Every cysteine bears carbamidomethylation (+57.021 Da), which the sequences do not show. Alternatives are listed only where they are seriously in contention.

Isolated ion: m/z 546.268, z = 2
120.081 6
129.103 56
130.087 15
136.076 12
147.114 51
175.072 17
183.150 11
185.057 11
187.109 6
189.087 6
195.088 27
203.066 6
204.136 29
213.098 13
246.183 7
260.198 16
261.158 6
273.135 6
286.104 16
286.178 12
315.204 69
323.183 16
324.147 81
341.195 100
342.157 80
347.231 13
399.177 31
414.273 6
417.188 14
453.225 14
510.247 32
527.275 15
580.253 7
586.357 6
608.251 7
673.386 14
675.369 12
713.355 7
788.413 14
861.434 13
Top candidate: DSTDSATVPAK
Probability: 0.99
Alternatives: none found
Chemical formula: C44H74N12O20
Share of listed intensity explained: 32%
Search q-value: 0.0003
Peak assignments: {"315.20": "y3", "129.10": "y1-18", "147.11": "y1", "175.07": "a2", "286.10": "b3-18", "130.09": "y1-17", "673.39": "y7", "788.41": "y8", "185.06": "b2-18", "203.07": "b2", "586.36": "y6", "414.27": "y4"}

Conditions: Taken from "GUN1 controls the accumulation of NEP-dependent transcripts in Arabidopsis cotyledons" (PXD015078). Sample species: Arabidopsis thaliana. The sample: strain: Col-0; genotype: wild type; material: seedlings (cotyledons); treatment: lincomycin; time: 6 days after sowing; extract: soluble protein fraction. Proteolysis was carried out with trypsin. Measurements were performed with Q Exactive as the instrument.